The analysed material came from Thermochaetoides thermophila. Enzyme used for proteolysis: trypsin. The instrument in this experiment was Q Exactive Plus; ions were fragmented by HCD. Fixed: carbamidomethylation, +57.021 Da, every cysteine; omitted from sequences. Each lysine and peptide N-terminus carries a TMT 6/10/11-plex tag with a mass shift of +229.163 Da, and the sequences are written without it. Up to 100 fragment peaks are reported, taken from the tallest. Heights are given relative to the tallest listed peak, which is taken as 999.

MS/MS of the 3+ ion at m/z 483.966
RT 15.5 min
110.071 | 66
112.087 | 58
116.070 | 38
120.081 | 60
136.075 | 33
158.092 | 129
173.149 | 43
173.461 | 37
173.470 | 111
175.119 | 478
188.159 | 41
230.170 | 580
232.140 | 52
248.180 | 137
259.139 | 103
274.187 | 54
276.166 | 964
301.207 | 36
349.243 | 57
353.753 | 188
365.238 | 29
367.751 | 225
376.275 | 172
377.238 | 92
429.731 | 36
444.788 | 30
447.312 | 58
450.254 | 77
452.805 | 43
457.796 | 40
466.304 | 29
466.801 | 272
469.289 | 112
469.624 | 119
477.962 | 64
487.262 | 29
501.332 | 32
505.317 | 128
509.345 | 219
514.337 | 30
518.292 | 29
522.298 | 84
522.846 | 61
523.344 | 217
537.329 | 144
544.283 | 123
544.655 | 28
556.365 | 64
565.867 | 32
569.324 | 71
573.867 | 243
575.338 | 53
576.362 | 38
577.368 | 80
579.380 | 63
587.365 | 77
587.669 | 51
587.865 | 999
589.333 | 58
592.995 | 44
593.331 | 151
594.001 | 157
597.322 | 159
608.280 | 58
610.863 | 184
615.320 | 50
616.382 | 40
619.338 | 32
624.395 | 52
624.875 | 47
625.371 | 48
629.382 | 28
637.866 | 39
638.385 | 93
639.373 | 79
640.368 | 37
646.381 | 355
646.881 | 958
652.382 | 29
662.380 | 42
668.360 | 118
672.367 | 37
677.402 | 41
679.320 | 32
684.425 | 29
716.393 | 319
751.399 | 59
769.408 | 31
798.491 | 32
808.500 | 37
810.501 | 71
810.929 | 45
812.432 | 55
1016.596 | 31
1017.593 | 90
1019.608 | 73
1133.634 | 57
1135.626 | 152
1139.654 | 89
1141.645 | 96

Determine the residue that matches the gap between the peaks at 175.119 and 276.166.
The residue matching the gap of 101.047 is threonine (T), residue mass 101.048.

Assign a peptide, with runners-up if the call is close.
FKPTIETR, confident, 99%

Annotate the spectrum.
y1 +R 175.12 | y2 +T 276.17 | y4 +IE 518.29 | y5 +T 619.34 | y6 +P 716.39 | y7 2+ +K 537.33 | b1 +F 377.24 | b2 2+ +K 367.75 | b4 2+ +PT 466.80 | b5 2+ +I 523.34 | b6 2+ +E 587.87 | b7 2+ +T 638.39 | y1-NH3 158.09 | y2-NH3 259.14 | b4-H2O 2+ 457.80 | b5-H2O 2+ 514.34 | b7-H2O 2+ 629.38 | a1 349.24 | p-H2O 3+ 477.96 | int(KPT) 556.37 | imm(R-NH3) 112.09 | imm(F) 120.08 | intact tag 230.17

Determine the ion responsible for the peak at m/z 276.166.
The peak at m/z 276.166 belongs to y2, i.e. the last 2 residues (TR), charge 1+.

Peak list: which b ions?
b1, b2, b4, b5, b6 and b7.